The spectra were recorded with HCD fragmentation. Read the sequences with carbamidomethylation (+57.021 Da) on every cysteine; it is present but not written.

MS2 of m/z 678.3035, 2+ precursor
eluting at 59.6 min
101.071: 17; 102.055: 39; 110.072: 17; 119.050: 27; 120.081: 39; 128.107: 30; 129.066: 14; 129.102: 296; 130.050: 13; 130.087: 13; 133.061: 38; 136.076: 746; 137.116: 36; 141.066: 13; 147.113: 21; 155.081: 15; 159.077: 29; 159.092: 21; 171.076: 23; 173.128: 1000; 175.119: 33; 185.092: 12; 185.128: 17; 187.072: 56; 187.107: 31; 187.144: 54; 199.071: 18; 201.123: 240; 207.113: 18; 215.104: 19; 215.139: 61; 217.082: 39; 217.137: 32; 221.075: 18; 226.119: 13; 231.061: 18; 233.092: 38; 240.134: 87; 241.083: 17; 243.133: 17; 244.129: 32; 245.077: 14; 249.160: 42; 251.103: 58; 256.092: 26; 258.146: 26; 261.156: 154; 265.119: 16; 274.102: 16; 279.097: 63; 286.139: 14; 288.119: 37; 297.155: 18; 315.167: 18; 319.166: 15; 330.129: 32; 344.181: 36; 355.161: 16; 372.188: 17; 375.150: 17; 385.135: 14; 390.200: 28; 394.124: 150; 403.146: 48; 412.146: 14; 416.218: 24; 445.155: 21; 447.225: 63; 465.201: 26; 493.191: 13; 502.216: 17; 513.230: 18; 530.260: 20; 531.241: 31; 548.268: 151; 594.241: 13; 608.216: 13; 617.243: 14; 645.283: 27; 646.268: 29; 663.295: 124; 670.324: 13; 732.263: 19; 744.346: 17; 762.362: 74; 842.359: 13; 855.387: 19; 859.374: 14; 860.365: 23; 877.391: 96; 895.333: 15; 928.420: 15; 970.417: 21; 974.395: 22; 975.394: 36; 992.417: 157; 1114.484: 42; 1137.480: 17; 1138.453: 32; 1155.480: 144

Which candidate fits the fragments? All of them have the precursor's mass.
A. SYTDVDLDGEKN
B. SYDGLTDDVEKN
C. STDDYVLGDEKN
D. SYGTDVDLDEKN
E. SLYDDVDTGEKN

Answer E: SLYDDVDTGEKN.

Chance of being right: 99%
Ion assignments:
y1+: 133.06
y2+: 261.16
y3+: 390.20
y4+: 447.23
y5+: 548.27
y6+: 663.30
y7+: 762.36
y8+: 877.39
y9+: 992.42
y10+: 1155.48
b2+: 201.12
b5+: 594.24
y2-NH3+: 244.13
y3-H2O+: 372.19
y5-H2O+: 530.26
y5-NH3+: 531.24
y6-H2O+: 645.28
y6-NH3+: 646.27
y7-H2O+: 744.35
y8-H2O+: 859.37
y8-NH3+: 860.37
y9-NH3+: 975.39
y10-H2O+: 1137.48
y10-NH3+: 1138.45
a2+: 173.13
TG-H2O internal: 141.07
TG internal: 159.08
GE internal: 187.07
DV-CO internal: 187.11
DT-H2O internal: 199.07
DV internal: 215.10
DT internal: 217.08
DD internal: 231.06
EK-H2O internal: 240.13
YD-CO internal: 251.10
DTG-H2O internal: 256.09
EK internal: 258.15
DTG internal: 274.10
YD internal: 279.10
TGE internal: 288.12
GEK-H2O internal: 297.16
GEK internal: 315.17
DDV internal: 330.13
YDD internal: 394.12
DTGE internal: 403.15
TGEK internal: 416.22
DDVD internal: 445.16
YDDV internal: 493.19
imm(E): 102.06
imm(Y): 136.08